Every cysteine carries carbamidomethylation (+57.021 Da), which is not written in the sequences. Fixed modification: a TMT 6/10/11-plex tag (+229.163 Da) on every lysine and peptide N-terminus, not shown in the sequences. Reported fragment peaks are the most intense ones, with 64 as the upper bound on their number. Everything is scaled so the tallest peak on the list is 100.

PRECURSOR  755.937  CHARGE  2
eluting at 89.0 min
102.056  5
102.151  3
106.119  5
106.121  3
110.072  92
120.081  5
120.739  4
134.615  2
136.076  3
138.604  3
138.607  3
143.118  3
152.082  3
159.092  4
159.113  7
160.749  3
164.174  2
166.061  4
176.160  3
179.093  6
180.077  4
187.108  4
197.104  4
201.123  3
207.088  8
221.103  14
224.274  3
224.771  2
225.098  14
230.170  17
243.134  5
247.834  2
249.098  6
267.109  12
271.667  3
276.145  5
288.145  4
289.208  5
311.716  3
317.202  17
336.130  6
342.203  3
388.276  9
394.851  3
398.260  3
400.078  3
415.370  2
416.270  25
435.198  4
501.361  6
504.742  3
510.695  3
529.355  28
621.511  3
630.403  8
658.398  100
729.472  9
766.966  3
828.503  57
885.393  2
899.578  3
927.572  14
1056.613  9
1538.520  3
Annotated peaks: 317.202 is b1 +S | 416.270 is b2 +V | 529.355 is b3 +L | 658.398 is b4 +E | 828.503 is b6 +VA | 927.572 is b7 +V | 1056.613 is b8 +E | 398.260 is b2-H2O | 289.208 is a1 | 388.276 is a2 | 501.361 is a3 | 630.403 is a4 | 899.578 is a7 | 159.113 is int. SV-CO | 187.108 is int. SV | 197.104 is int. HS-CO | 207.088 is int. HS-H2O | 225.098 is int. HS | 243.134 is int. LE | 249.098 is int. EH-H2O | 267.109 is int. EH | 342.203 is int. VLE | 102.056 is E immonium | 110.072 is H immonium | 230.170 is intact tag
Potential peptides:
1) SVLEVAVEHSVL 98%
Modified residues: only the fixed ones; Elemental formula: C65[13C]4H116N15[15N]O21; Matched intensity: 77%; Bonds covered: 7 of 11; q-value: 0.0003; Protein match: 26S proteasome non-ATPase regulatory subunit 8 (Rpn12, Q9V436); Protein positions: 61-72; Protein's organism: Drosophila melanogaster; Measured neutral mass: 1509.859 Da; Termini: one end was not made by the enzyme; Order not shown by the fragments: V5-A6, H9-L12

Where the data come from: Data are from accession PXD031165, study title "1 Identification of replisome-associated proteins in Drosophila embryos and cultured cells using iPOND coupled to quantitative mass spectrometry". Sample species: Drosophila melanogaster. Recorded for this sample: material: whole embryos; time: 3-5 h after egg laying (post-MZT); extract: iPOND streptavidin pull-down of EdU-labelled nascent chromatin; multiplexed conditions: EdU pulse and thymidine chase replicates. Proteins were digested with trypsin. Ions fragmented via HCD.